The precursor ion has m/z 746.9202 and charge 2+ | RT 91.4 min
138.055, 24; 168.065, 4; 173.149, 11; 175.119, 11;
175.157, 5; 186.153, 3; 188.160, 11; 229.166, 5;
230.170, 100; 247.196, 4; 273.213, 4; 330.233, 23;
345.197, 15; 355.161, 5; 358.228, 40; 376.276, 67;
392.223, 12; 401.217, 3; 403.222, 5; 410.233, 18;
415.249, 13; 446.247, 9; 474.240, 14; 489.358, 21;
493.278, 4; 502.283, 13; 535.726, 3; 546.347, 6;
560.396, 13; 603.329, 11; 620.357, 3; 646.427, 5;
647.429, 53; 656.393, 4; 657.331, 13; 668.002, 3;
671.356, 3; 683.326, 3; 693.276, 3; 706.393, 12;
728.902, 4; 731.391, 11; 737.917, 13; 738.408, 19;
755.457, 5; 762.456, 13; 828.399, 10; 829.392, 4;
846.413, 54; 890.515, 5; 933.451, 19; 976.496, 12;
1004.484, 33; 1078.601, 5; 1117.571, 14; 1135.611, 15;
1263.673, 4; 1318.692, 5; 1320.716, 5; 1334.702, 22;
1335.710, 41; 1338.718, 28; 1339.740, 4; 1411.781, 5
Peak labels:
y1 +K[TMT6plex] 376.276
y2 +I 489.358
y3 +A 560.396
y4 +S 647.429
y5 +D 762.456
y6 +Q 890.515
y8 +ST 1078.601
y9 +G 1135.611
b1 +[TMT6plex]-Q 358.228
b2 +G 415.249
b3 +S 502.283
b4 +T 603.329
b5 +Q 731.391
b6 +D 846.413
b7 +S 933.451
b8 +A 1004.484
b9 +I 1117.571
b6-H2O 828.399
b6-NH3 829.392
a1 330.233
a8 976.496
p-H2O²⁺ 737.917
p-NH3²⁺ 738.408
cleaved tag 230.170
Top candidate: [TMT6plex]-QGSTQDSAIK[TMT6plex], 0.99
Chemical formula: C57[13C]8H111N15[15N]2O22; Theoretical neutral mass: 1491.8299 Da; Precursor error: -2.7 ppm; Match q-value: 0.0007; Protein match: Protein disulfide-isomerase A4 (PDIA4, P13667); Observed mass: 1491.826 Da

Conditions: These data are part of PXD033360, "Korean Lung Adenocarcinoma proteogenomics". The sample was prepared from Homo sapiens. Sample conditions: material: lung tissue; clinical group: never-smoker lung adenocarcinoma without EGFR or ALK alteration; extract: tryptic peptides, high-pH reversed-phase fraction, global proteome; fraction: 7. Digestion: trypsin. Instrument: Q Exactive (fragmentation by HCD).